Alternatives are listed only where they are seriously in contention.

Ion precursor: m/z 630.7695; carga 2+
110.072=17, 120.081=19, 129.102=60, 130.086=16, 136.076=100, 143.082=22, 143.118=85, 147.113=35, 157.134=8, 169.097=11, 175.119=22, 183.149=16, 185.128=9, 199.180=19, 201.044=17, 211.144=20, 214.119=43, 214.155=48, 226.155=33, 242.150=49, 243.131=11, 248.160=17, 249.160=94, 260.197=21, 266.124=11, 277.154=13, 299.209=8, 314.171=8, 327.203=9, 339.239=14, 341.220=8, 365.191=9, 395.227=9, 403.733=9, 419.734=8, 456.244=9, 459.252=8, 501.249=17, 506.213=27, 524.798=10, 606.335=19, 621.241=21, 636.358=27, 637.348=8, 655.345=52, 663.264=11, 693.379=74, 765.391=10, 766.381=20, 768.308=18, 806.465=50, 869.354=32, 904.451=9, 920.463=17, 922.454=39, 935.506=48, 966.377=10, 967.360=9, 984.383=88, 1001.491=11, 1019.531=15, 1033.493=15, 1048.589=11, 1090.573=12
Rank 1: YIDTFDC(cam)NGR
Posterior probability: 50%
Close rivals: YLDTFDC(cam)NGR (prob. 50%)
Neutral mass: 1259.524 Da
Annotated peaks under the best match:
* 175.119 = y_1
* 506.213 = y_4
* 621.241 = y_5
* 768.308 = y_6
* 869.354 = y_7
* 984.383 = y_8
* 277.154 = b_2
* 966.377 = y_8-H2O
* 967.360 = y_8-NH3
* 249.160 = a_2
* 120.081 = immonium F
* 136.076 = immonium Y
Apparently also in the isolation window: AAALELGPHNIR, 2+, precursor 631.36. Ions: b_2 143.082, b_3 214.119, b_4 327.203, b_5 456.244, y_5 636.358, y_6 693.379, y_7 806.465, y_8 935.506, y_9 1048.589

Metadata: Sample organism: Tenebrio molitor. Sample conditions: material: ovary; time: 1 days post-eclosion. Proteins were digested with trypsin. Measured on Q Exactive HF (HCD).